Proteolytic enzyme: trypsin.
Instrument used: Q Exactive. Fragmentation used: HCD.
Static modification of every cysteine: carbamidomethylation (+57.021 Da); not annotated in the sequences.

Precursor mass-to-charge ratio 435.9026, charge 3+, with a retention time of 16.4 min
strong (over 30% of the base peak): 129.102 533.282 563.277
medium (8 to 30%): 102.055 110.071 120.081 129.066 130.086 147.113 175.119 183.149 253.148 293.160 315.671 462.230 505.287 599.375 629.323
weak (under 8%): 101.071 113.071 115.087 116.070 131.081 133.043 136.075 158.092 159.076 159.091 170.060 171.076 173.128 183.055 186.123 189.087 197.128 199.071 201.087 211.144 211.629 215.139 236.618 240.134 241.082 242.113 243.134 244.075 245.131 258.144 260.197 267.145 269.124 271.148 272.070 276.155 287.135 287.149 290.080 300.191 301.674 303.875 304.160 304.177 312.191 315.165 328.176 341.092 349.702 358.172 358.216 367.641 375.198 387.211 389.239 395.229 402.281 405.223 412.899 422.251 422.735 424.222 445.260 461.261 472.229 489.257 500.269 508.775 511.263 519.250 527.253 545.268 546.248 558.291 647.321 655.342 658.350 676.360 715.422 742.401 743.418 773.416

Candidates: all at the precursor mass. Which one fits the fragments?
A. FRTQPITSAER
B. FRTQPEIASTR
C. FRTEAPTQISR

Answer: A
Per candidate, the matched b and y ions number 15 for A, 9 for B and 3 for C.

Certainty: 0.99
Matched peaks:
* 563.277 = y5
* 533.282 = b4
* 462.230 = y4
* 183.149 = PI-CO internal
* 175.119 = y1
* 505.287 = a4
* 120.081 = imm F
* 315.671 = b5++
* 102.055 = imm E
* 375.198 = y3
* 267.145 = b4++
* 715.422 = a6
* 211.144 = PI internal
* 743.418 = b6
* 676.360 = y6
* 545.268 = y5-H2O
* 546.248 = y5-NH3
* 287.135 = y2-NH3
* 405.223 = b3
* 287.149 = b2-NH3
* 171.076 = TS-H2O internal
* 215.139 = IT internal
* 158.092 = y1-NH3
* 773.416 = y7
* 358.172 = y3-NH3
* 304.160 = y2
* 131.081 = SA-CO internal
* 304.177 = b2
* 189.087 = TS internal
* 422.735 = b7++
* 201.087 = AE internal
* 312.191 = PIT internal
* 658.350 = y6-H2O
* 159.076 = SA internal
* 101.071 = imm Q
* 387.211 = y7++
* 197.128 = IT-H2O internal